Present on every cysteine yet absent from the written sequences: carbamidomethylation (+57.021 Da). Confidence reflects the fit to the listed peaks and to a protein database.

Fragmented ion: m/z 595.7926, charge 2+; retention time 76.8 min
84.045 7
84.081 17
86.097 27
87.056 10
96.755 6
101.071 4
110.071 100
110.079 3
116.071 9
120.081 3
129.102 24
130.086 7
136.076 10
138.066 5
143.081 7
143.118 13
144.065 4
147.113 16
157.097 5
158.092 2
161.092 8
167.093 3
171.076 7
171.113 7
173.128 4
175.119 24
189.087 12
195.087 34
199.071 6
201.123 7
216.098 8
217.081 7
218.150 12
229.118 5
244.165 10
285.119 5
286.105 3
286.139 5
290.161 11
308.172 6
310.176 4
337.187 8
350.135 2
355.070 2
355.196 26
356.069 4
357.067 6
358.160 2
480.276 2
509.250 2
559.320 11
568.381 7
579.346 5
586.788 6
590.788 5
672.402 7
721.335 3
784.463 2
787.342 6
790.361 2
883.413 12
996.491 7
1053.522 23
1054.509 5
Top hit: HGLSETYLDR
How sure: 90%
Competing matches: none close
PTMs: none
Formula: C51H79N15O18
Calculated mass: 1189.5728 Da
Intensity explained: 53%
Cleavages seen: 4 of 9
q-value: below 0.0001
Protein: Bleomycin hydrolase (TRIADDRAFT_28626, B3S4M2)
Location: 38-47
Observed mass: 1189.571 Da
Matched peaks:
84.045 → imm(E-H2O)
86.097 → imm(L/I)
110.071 → imm(H)
136.076 → imm(Y)
143.118 → internal GL-CO
158.092 → y1-NH3
167.093 → a2
171.113 → internal GL
173.128 → internal LS-CO
175.119 → y1
189.087 → internal SE-CO
195.087 → b2
199.071 → internal SE-H2O
201.123 → internal LS
217.081 → internal SE
229.118 → internal LD
290.161 → b3-H2O
308.172 → b3
586.788 → p-H2O^2
883.413 → y7
996.491 → y8
1053.522 → y9

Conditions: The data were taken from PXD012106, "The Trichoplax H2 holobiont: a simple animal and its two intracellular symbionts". The sample analysed here came from Trichoplax sp. H2. Metaproteomics of whole Trichoplax H2 animals hosting two intracellular bacterial symbionts. Pooled samples of 10 or 30 individuals were analysed to characterise symbiont physiology. No experimental contrast between conditions is designed. The protease here was trypsin. The mass spectrometer used was Q Exactive, with HCD as the fragmentation method.